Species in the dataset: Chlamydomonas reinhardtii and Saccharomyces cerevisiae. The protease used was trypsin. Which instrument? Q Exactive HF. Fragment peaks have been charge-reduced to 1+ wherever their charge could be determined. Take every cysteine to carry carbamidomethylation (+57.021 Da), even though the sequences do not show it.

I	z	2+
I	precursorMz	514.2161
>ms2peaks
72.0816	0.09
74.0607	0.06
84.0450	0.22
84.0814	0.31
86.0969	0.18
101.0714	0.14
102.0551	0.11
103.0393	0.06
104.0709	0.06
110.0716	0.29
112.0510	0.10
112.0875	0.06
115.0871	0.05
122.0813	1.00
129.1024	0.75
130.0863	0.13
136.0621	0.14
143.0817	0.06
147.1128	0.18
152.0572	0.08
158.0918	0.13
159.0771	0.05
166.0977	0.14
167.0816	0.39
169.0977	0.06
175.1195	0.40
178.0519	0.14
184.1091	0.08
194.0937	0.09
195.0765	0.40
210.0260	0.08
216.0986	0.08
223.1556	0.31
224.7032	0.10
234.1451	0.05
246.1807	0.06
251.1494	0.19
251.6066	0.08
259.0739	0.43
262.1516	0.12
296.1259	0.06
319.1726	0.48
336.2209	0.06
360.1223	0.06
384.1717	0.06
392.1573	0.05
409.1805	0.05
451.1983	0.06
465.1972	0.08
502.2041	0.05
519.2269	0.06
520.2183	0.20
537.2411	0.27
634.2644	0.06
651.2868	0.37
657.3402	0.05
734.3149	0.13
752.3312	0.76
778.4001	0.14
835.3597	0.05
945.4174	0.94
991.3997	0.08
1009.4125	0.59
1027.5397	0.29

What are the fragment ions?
{"y6": 752.3312, "y3": 319.1726, "b2-NH3": 259.0739, "y1": 175.1195, "y5": 651.2868, "y4": 537.2411, "Imm-Q-NH3": 84.0450, "y4-NH3": 520.2183, "a1": 101.0714, "y1-NH3": 158.0918, "y6-H2O": 734.3149, "y2": 262.1516, "y5-NH3": 634.2644, "Imm-R-NH3": 112.0875, "Imm-T": 74.0607, "y4-H2O": 519.2269, "b3-NH3": 360.1223}

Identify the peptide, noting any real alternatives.
  QM[+15.9949]TNW[+31.9898]GSR, 0.90

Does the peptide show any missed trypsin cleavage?
No missed sites.